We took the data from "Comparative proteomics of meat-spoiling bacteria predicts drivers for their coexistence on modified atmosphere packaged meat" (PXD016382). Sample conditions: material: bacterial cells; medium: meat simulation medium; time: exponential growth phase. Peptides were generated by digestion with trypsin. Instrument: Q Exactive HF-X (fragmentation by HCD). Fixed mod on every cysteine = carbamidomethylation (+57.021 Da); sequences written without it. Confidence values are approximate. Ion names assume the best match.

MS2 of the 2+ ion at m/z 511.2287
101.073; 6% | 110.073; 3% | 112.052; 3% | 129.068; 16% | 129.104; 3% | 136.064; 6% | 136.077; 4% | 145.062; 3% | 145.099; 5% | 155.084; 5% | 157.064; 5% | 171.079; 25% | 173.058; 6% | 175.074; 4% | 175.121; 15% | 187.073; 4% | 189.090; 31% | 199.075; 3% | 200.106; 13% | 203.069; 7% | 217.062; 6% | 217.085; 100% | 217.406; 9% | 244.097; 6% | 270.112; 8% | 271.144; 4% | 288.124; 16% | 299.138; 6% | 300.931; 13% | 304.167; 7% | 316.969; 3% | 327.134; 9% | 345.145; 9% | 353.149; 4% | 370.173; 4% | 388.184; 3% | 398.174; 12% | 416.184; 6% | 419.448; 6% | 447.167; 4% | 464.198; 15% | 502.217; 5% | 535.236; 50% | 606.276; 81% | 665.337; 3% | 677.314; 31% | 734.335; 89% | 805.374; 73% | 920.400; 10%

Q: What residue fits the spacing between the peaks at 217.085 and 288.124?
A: The difference is 71.039, which corresponds to alanine (A), residue mass 71.037.

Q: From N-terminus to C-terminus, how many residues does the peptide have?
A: Number of residues: 10.

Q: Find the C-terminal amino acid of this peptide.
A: Residue: arginine (R).

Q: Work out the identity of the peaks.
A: 175.121 = y1 +R, 304.167 = y2 +E, 464.198 = y3 +C, 535.236 = y4 +A, 606.276 = y5 +A, 677.314 = y6 +A, 734.335 = y7 +G, 805.374 = y8 +A, 920.400 = y9 +D, 217.085 = b2 +TD, 288.124 = b3 +A, 345.145 = b4 +G, 416.184 = b5 +A, 447.167 = y3-NH3, 199.075 = b2-H2O, 270.112 = b3-H2O, 327.134 = b4-H2O, 398.174 = b5-H2O, 189.090 = a2, 101.073 = int AG-CO, 129.068 = int AG, 187.073 = int DA, 200.106 = int AGA, 244.097 = int DAG, 271.144 = int AGAA

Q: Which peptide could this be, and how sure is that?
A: {"TDAGAAACER": 0.99}

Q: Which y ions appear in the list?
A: y1, y2, y3, y4, y5, y6, y7, y8 and y9.

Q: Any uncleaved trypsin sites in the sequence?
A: None were missed.

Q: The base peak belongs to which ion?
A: Assignment for m/z 217.085: b2, i.e. the first 2 residues (TD), charge 1+.